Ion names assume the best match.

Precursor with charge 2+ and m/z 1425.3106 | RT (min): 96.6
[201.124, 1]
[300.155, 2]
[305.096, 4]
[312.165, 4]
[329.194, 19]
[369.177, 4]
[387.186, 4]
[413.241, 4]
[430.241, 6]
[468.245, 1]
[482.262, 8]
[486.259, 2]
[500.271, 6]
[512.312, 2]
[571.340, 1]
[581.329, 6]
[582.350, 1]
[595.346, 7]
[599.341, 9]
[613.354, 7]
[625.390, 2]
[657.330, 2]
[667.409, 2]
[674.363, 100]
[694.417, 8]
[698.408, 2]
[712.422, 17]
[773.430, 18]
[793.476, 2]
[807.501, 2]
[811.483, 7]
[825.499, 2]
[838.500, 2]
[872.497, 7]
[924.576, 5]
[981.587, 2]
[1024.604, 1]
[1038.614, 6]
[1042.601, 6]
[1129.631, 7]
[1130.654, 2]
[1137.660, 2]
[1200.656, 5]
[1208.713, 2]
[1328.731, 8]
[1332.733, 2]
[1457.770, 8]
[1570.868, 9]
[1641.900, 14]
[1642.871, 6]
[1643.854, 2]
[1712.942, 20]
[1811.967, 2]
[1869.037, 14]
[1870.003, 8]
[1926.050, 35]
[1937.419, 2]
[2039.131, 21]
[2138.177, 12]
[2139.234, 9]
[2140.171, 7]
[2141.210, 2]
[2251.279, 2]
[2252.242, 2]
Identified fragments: 329.194 y3 +PGR, 430.241 y4 +T, 674.363 y6 +PF, 773.430 y7 +V, 872.497 y8 +V, 1042.601 y10 +GL, 1129.631 y11 +S, 1200.656 y12 +A, 1328.731 y13 +Q, 1457.770 y14 +E, 1570.868 y15 +L, 1641.900 y16 +A, 1712.942 y17 +A, 1811.967 y18 +V, 1869.037 y19 +G, 1926.050 y20 +G, 2039.131 y21 +L, 2138.177 y22 +V, 2251.279 y23 +I, 486.259 b5, 599.341 b6 +L, 712.422 b7 +I, 811.483 b8 +V, 924.576 b9 +L, 981.587 b10 +G, 1038.614 b11 +G, 1208.713 b13 +VA, 312.165 y3-NH3, 657.330 y6-NH3, 1024.604 y10-H2O, 468.245 b5-H2O, 581.329 b6-H2O, 694.417 b7-H2O, 793.476 b8-H2O, 201.124 internal SL, 300.155 internal LAD, 387.186 internal SLAD, 413.241 internal LADL
First choice: VSLADLIVLGGVAALEQASGLVVPFTPGR, firm
Molecular formula: C130H217N33O38
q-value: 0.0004
From protein: Catalase-peroxidase (katG, A0A8S8ZXI8)
Species: Sordaria macrospora

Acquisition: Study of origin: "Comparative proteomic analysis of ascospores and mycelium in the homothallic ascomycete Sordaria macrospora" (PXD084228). The analysed material came from Sordaria macrospora. Sample conditions: genotype: wild type; medium: SWG medium. Protease: trypsin. How were the spectra acquired? On Q Exactive HF, using HCD.